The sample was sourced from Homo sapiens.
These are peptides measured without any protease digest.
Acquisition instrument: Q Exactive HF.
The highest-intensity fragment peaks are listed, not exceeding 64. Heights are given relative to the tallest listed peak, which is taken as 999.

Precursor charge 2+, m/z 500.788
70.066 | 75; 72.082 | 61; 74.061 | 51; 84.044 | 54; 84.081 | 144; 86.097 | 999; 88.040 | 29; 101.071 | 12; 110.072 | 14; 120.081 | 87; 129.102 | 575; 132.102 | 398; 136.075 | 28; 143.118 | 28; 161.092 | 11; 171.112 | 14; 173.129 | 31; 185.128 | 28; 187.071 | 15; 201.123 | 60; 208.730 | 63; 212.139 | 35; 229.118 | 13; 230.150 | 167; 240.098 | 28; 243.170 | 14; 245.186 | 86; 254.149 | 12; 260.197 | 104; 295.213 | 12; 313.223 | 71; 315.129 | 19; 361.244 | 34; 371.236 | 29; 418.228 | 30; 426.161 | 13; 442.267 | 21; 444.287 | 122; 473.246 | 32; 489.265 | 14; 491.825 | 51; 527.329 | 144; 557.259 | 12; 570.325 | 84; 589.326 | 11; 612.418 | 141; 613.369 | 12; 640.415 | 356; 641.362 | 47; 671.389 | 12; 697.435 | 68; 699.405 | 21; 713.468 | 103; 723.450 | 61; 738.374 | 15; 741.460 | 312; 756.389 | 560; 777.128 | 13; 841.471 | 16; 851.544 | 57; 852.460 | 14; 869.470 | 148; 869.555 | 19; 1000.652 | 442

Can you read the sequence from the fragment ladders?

The precursor appears at m/z 500.788 with charge 2+; its neutral mass is 999.561 Da.

Beginning at a proton (1.007), read the b ions from the N-terminus:
b 313.223: +312.216 = possibly R + R
b 442.267: +129.044 = E
b 570.325: +128.058 = Q
b 641.362: +71.037 = A
b 756.389: +115.027 = D
b 869.470: +113.081 = L/I
Final b -> MH+ less water: 113.09 = L/I

Partial sequence: [312.216]EQADLL. Any L could be I.

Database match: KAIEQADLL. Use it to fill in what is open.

KAI accounts for the 312.216 gap (calc. 312.216).
Whole peptide: calculated 999.560 Da, measured 999.561.

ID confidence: 99%
Fragment annotation:
  84.044 immonium E-H2O
  84.081 immonium K-NH3
  86.097 immonium L/I
  88.040 immonium D
  101.071 immonium Q
  132.102 y(1)+
  245.186 y(2)+
  295.213 b(3)-H2O+
  313.223 b(3)+
  315.129 int(QAD)
  442.267 b(4)+
  570.325 b(5)+
  613.369 a(6)+
  641.362 b(6)+
  738.374 b(7)-H2O+
  756.389 b(7)+
  869.470 b(8)+